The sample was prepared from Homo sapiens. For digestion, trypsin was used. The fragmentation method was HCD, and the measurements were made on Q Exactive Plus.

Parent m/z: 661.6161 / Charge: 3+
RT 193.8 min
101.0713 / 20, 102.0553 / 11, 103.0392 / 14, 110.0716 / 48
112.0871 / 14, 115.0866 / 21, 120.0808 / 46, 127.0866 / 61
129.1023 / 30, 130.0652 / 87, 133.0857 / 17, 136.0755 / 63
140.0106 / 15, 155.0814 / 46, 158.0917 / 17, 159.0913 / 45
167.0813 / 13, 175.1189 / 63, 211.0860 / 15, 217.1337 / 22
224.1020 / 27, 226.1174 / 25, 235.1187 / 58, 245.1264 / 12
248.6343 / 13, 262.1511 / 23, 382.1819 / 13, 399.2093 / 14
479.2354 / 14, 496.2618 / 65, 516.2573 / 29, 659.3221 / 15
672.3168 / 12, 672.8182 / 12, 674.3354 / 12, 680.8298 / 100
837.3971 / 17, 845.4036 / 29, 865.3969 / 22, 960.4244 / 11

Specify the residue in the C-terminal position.
It is arginine (R).

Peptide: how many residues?
15 residues long.

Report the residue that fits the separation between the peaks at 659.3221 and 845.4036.
Gap: 186.0815 | Match: tryptophan (W) | Residue mass: 186.0793

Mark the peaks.
y1 = 175.1189, y2 = 262.1511, y3 = 399.2093, y4 = 496.2618, y4++ = 248.6343, y5 = 659.3221, y6 = 845.4036, y7 = 960.4244, y10++ = 680.8298, b2 = 155.0814, y1-NH3 = 158.0917, y2-NH3 = 245.1264, y3-NH3 = 382.1819, y4-NH3 = 479.2354, y10-NH3++ = 672.3168, b3-H3PO4 = 224.1020, a2 = 127.0866, internal-PH = 235.1187, internal-DPFR = 516.2573, internal-PFRDWY = 865.3969, Imm-H = 110.0716, Imm-R-NH3 = 112.0871, Imm-F = 120.0808, Imm-Y = 136.0755, Imm-W = 159.0913, y10-NH3++ M+1 = 672.8182

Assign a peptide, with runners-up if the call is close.
1. GPS[+79.9663]WDPFRDWYPHSR (confidence 0.99)

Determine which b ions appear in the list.
b2.

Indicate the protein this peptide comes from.
Heat shock protein beta-1 (HSPB1, P04792), residues 13 to 27.